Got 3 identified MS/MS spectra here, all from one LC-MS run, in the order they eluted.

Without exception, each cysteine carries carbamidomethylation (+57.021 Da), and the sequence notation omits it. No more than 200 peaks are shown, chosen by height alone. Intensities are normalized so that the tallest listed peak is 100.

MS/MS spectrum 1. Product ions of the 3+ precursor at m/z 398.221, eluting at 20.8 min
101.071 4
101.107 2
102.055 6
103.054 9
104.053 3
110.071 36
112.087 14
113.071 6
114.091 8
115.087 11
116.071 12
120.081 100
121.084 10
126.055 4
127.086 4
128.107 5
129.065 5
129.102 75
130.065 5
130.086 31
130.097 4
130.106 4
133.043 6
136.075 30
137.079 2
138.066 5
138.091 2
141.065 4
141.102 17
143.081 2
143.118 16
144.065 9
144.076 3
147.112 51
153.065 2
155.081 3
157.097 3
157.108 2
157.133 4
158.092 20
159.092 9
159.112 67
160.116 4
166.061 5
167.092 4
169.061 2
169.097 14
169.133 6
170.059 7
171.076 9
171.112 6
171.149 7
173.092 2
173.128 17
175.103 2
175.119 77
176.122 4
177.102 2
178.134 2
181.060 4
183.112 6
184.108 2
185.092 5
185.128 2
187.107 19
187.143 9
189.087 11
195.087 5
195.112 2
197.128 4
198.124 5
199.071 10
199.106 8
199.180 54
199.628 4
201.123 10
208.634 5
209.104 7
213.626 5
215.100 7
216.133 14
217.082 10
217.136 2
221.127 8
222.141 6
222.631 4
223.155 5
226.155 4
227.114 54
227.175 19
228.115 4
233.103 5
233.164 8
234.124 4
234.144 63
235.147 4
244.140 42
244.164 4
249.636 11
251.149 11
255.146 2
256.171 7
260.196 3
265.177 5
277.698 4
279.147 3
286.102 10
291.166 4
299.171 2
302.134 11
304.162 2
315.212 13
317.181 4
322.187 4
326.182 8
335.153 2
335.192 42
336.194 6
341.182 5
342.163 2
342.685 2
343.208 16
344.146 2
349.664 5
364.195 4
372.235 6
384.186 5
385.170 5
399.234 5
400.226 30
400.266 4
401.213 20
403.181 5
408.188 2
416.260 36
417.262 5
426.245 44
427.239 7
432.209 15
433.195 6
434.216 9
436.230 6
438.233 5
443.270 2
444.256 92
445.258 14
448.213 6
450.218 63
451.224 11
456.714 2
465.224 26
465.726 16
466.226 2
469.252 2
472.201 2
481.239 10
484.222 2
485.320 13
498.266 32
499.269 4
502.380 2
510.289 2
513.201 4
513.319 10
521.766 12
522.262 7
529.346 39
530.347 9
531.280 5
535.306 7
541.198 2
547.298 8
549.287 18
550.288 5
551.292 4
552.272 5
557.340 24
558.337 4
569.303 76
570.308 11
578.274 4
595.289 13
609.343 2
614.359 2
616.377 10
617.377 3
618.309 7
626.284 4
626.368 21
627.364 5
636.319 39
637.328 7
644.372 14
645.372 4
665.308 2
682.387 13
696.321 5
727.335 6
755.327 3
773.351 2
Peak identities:
mz,ion
147.11,y(1)+
234.14,y(2)+
335.19,y(3)+
450.22,y(4)+
549.29,y(5)+
636.32,y(6)+
244.14,b(2)+
343.21,b(3)+
444.26,b(4)+
222.63,b(4)++
557.34,b(5)+
644.37,b(6)+
129.10,y(1)-H2O+
130.09,y(1)-NH3+
216.13,y(2)-H2O+
317.18,y(3)-H2O+
159.09,y(3)-H2O++
432.21,y(4)-H2O+
433.20,y(4)-NH3+
531.28,y(5)-H2O+
618.31,y(6)-H2O+
227.11,b(2)-NH3+
326.18,b(3)-NH3+
426.25,b(4)-H2O+
213.63,b(4)-H2O++
315.21,a(3)+
416.26,a(4)+
529.35,a(5)+
616.38,a(6)+
302.13,int(SVD)
403.18,int(SVDT)
101.11,imm K
112.09,imm R-NH3
217.14,y(2)-H2O+ isotope
228.12,b(2)-NH3+ isotope
235.15,y(2)+ isotope
336.19,y(3)+ isotope
417.26,a(4)+ isotope
445.26,b(4)+ isotope
451.22,y(4)+ isotope
530.35,a(5)+ isotope
550.29,y(5)+ isotope
617.38,a(6)+ isotope
637.33,y(6)+ isotope
645.37,b(6)+ isotope
Likeliest peptide: SRVTISVDTSK
Certainty: high
Next best: n/a
PTMs: none | Theoretical neutral mass: 1191.6459 Da | Explained intensity: 40% | Measured neutral mass: 1191.641 Da
Probable co-eluting peptide: IIAPPER [z=2] - y(1)+ 175.12, b(2)+ 227.18, y(2)+ 304.16, y(3)+ 401.21, y(4)+ 498.27, y(5)+ 569.30, y(6)+ 682.39

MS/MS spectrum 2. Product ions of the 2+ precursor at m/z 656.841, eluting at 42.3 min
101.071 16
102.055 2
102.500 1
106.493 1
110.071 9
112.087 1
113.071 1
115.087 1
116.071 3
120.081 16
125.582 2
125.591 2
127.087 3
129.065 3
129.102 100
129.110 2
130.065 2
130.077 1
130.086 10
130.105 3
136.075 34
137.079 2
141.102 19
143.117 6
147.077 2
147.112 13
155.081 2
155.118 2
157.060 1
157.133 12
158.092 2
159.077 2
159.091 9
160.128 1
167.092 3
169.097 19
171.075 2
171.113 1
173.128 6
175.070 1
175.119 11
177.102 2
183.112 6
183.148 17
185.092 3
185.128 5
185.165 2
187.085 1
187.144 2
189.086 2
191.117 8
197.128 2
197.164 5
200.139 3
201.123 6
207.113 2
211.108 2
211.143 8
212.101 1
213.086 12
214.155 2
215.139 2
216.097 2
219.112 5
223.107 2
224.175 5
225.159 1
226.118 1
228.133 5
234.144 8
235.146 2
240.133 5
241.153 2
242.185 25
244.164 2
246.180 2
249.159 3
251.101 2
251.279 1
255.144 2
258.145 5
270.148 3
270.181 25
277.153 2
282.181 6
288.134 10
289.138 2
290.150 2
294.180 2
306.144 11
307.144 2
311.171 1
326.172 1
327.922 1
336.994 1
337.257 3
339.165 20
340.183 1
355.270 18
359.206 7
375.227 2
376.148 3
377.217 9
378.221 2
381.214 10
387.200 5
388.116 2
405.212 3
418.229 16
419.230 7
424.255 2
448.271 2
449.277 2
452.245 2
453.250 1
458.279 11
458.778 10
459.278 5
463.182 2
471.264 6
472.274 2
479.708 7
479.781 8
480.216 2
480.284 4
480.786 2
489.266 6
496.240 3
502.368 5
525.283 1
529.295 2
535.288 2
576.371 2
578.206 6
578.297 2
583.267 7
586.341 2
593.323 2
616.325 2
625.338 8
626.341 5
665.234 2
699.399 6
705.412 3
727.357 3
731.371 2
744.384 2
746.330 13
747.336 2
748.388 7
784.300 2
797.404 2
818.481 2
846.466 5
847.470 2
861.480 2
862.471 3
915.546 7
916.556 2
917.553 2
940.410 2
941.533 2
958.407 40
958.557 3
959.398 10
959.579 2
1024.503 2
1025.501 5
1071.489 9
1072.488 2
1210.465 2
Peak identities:
mz,ion
147.11,y(1)+
294.18,y(2)+
381.21,y(3)+
496.24,y(4)+
583.27,y(5)+
746.33,y(6)+
958.41,y(8)+
479.71,y(8)++
1071.49,y(9)+
242.19,b(2)+
355.27,b(3)+
129.10,y(1)-H2O+
130.09,y(1)-NH3+
277.15,y(2)-NH3+
940.41,y(8)-H2O+
224.18,b(2)-H2O+
225.16,b(2)-NH3+
337.26,b(3)-H2O+
376.15,int(PDY)
463.18,int(PDYS)
578.21,int(PDYSD)
665.23,int(PDYSDS)
120.08,imm F
136.08,imm Y
137.08,imm Y isotope
747.34,y(6)+ isotope
1072.49,y(9)+ isotope
Likeliest peptide: IKIPDYSDSFK
Certainty: high
Next best: n/a
PTMs: none | Theoretical neutral mass: 1311.6711 Da | Explained intensity: 36% | Source protein: Bactericidal permeability-increasing protein (BPI, P17213) | Measured neutral mass: 1311.667 Da

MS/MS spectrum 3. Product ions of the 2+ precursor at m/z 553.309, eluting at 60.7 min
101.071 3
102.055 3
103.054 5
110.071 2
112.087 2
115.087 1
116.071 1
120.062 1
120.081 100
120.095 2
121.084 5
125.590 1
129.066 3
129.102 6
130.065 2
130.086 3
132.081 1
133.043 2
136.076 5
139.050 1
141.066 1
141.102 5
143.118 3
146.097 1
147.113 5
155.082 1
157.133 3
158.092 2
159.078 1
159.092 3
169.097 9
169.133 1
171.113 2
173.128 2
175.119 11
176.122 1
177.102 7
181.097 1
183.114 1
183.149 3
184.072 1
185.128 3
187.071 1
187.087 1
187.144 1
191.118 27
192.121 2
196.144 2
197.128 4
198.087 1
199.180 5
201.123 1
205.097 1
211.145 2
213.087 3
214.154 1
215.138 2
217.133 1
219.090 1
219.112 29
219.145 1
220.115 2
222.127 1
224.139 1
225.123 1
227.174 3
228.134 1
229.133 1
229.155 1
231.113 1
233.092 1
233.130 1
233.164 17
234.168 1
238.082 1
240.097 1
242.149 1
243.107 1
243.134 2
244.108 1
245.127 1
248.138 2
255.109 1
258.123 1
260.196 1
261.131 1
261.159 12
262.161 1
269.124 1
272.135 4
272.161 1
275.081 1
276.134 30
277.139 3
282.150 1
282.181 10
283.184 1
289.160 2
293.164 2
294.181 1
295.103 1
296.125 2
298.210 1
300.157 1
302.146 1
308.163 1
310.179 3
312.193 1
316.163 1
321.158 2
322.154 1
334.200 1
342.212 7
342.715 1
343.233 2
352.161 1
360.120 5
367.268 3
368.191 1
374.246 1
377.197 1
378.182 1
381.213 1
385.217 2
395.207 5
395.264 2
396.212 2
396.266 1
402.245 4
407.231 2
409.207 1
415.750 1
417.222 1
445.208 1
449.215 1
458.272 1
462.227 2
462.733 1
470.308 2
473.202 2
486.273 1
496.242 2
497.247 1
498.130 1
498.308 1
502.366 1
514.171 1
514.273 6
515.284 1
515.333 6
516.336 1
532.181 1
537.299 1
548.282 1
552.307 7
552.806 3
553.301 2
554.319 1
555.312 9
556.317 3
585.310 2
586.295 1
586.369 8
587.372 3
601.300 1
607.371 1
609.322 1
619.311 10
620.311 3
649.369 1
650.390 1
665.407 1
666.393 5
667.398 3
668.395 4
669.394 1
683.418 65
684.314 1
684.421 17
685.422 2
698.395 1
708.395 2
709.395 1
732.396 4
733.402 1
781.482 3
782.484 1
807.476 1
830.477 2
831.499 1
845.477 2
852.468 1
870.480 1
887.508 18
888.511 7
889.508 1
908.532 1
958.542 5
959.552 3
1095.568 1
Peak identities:
mz,ion
175.12,y(1)+
289.16,y(2)+
402.25,y(3)+
515.33,y(4)+
586.37,y(5)+
683.42,y(6)+
342.21,y(6)++
415.75,y(7)++
887.51,y(8)+
958.54,y(9)+
219.11,b(2)+
276.13,b(3)+
158.09,y(1)-NH3+
272.14,y(2)-NH3+
385.22,y(3)-NH3+
498.31,y(4)-NH3+
666.39,y(6)-NH3+
407.23,y(7)-NH3++
870.48,y(8)-NH3+
258.12,b(3)-H2O+
191.12,a(2)+
248.14,a(3)+
101.07,int(AG-CO)
129.07,int(AG)
141.10,int(PA-CO)
157.13,int(AL-CO)
169.10,int(PA)
177.10,int(GF-CO)
185.13,int(AL)
199.18,int(LI-CO)
205.10,int(GF)
217.13,int(FP-CO)
227.17,int(LI)
228.13,int(IN)
245.13,int(FP)
282.18,int(PAL)
298.21,int(ALI)
316.16,int(FPA)
395.26,int(PALI)
112.09,imm R-NH3
120.08,imm F
121.08,imm F isotope
176.12,y(1)+ isotope
192.12,a(2)+ isotope
220.12,b(2)+ isotope
277.14,b(3)+ isotope
283.18,int(PAL) isotope
342.72,y(6)++ isotope
396.27,int(PALI) isotope
516.34,y(4)+ isotope
587.37,y(5)+ isotope
667.40,y(6)-NH3+ isotope
684.42,y(6)+ isotope
685.42,y(6)+ 2nd isotope
888.51,y(8)+ isotope
889.51,y(8)+ 2nd isotope
959.55,y(9)+ isotope
Likeliest peptide: FAGFPALINR
Certainty: high
Next best: n/a
PTMs: none | Theoretical neutral mass: 1104.6080 Da | Explained intensity: 64% | Source protein: Maltase-glucoamylase (MGAM, O43451) | Measured neutral mass: 1104.603 Da

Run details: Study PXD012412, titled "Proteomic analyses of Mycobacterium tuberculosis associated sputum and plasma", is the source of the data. The study covers Mycobacterium tuberculosis and Homo sapiens. Experimental condition: extract: FASP tryptic digest. Protein cleavage by trypsin. Data were collected with HCD fragmentation on Q Exactive.